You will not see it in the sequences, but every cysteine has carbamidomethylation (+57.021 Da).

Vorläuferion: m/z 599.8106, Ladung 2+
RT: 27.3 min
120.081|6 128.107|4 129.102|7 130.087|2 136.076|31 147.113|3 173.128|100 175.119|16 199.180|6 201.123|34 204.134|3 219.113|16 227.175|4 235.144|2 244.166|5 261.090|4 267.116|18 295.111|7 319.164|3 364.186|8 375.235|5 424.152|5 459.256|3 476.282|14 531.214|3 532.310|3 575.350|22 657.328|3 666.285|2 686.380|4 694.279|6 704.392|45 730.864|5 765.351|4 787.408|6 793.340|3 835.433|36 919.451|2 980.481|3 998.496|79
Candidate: TVYMELSSLR (0.99)
Modified residues: none | Mass error: +0.2 ppm | Intensity explained: 78% | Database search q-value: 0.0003 | Neutral mass: 1197.607 Da | Stretches of unproven order: T1-V2, L6-S7, S8-L9
Fragment assignments: 136.08 = Y immonium | 173.13 = a2 | 175.12 = y1 | 201.12 = b2 | 261.09 = internal-ME | 267.12 = internal-YM-28 | 295.11 = internal-YM | 364.19 = b3 | 375.24 = y3 | 424.15 = internal-YME | 575.35 = y5 | 686.38 = y6-18 | 704.39 = y6 | 835.43 = y7 | 980.48 = y8-18 | 998.50 = y8

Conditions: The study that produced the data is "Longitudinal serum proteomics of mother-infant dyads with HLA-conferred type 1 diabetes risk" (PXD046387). The sample analysed here came from Homo sapiens. Recorded for this sample: material: cord blood serum; clinical group: HLA-conferred type 1 diabetes risk; time: birth. Proteolysis was carried out with trypsin. For these measurements the instrument was Q Exactive HF and fragmentation was done by HCD.